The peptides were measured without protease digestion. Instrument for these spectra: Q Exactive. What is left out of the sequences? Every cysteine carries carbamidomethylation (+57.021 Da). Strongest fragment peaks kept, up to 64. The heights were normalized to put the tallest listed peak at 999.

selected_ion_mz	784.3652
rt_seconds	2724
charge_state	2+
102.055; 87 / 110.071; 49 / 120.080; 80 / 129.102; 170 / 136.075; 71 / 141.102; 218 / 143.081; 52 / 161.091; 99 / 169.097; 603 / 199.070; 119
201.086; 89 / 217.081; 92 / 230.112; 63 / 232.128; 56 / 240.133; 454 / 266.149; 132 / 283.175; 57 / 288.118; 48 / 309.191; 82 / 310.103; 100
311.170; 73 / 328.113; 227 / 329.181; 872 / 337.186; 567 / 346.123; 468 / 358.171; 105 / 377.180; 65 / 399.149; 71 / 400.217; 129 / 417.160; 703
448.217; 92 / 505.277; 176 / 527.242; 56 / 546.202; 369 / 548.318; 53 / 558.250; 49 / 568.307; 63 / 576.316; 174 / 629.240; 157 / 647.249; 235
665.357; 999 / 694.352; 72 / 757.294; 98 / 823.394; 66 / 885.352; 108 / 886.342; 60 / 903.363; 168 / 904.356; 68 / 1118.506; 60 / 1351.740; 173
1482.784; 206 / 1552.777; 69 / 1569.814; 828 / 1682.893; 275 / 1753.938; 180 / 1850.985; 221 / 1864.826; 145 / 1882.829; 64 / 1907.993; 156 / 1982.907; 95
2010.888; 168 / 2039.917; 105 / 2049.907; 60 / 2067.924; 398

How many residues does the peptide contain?
16 residues.

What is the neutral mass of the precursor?
Result 1566.716 Da; calc: (m/z − 1.00728) × 2.

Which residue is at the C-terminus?
It is alanine (A).

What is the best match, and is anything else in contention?
(+42.01)-SSEAETQQPPAAPAAA
Confidence: high

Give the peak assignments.
161.09 y2
232.13 y3
329.18 y4
400.22 y5
568.31 y7
665.36 y8
217.08 b2
346.12 b3
417.16 b4
546.20 b5
647.25 b6
903.36 b8
143.08 y2-H2O
311.17 y4-H2O
199.07 b2-H2O
328.11 b3-H2O
399.15 b4-H2O
629.24 b6-H2O
757.29 b7-H2O
885.35 b8-H2O
886.34 b8-NH3
102.06 a1
141.10 PA-CO internal
169.10 PA internal
201.09 EA internal
230.11 TQ internal
240.13 PAA internal
266.15 PPA internal
288.12 SEA internal
337.19 PPAA internal
358.17 TQQ internal
505.28 PPAAPA internal